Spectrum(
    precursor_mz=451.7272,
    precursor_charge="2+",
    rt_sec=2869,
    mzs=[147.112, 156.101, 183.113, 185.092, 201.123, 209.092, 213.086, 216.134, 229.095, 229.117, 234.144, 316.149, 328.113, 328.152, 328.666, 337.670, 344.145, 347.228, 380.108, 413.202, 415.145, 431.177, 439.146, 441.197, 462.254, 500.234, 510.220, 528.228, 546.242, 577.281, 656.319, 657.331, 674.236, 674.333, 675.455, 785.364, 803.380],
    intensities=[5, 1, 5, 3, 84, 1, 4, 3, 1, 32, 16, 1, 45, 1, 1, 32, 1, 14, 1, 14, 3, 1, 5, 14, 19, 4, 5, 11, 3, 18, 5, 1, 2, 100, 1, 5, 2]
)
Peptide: VEPDDLSK
Est. probability: 99%
Modifications: none | Elemental formula: C38H63N9O16 | Calculated monoisotopic mass: 901.4393 Da | Precursor mass error: +0.6 ppm | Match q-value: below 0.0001 | Taxon: Bdellovibrio bacteriovorus | Precursor neutral mass: 901.440 Da | Residues the ladder does not order: none
Peak labels:
y1 +K: 147.112
y2 +S: 234.144
y3 +L: 347.228
y4 +D: 462.254
y5 +D: 577.281
y6 +P: 674.333
y6^2+: 337.670
y7 +E: 803.380
b2 +VE: 229.117
b4 +PD: 441.197
y2-18: 216.134
y6-18: 656.319
y6-18^2+: 328.666
y7-18: 785.364
a2: 201.123
a4: 413.202
PD-28 internal: 185.092
PD internal: 213.086
DLS internal: 316.149
PDD internal: 328.113
DDL internal: 344.145
DDLS internal: 431.177
PDDLS internal: 528.228

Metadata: Experimental condition: organism: Bdellovibrio bacteriovorus; material: cells; extract: whole cell extract; method: Q Exactive, HCD, 120 min gradient. Digestion: trypsin. Fragmentation | HCD.